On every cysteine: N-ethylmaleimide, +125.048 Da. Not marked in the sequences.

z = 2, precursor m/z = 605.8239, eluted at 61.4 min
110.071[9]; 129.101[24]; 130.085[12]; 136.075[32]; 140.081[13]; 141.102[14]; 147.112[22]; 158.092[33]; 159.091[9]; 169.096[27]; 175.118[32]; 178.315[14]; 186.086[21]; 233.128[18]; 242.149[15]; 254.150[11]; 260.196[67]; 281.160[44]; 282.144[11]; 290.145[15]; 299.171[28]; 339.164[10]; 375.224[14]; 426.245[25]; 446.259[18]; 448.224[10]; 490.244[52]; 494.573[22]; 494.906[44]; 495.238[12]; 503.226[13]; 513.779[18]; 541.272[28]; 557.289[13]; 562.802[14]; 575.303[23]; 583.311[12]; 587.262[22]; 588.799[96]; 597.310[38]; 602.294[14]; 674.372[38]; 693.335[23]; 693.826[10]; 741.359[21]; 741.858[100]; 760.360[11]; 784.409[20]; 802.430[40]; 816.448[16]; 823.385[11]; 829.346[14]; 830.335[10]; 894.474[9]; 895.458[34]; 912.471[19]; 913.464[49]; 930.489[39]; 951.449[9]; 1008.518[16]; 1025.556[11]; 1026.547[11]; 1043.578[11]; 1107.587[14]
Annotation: none made
Shortlist: no peptide assigned

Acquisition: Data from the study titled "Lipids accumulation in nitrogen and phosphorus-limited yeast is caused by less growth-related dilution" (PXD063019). The study's record names Yarrowia lipolytica and Rhodotorula toruloides. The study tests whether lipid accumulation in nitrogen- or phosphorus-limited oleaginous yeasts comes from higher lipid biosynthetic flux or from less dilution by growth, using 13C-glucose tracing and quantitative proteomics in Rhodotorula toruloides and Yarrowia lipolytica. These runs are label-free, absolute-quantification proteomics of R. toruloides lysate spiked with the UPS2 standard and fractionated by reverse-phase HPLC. Sample details: strain: IFO0880; material: cells; method: label-free data-dependent acquisition, Orbitrap Fusion Lumos. Enzyme used for proteolysis: trypsin. The fragments were produced by HCD.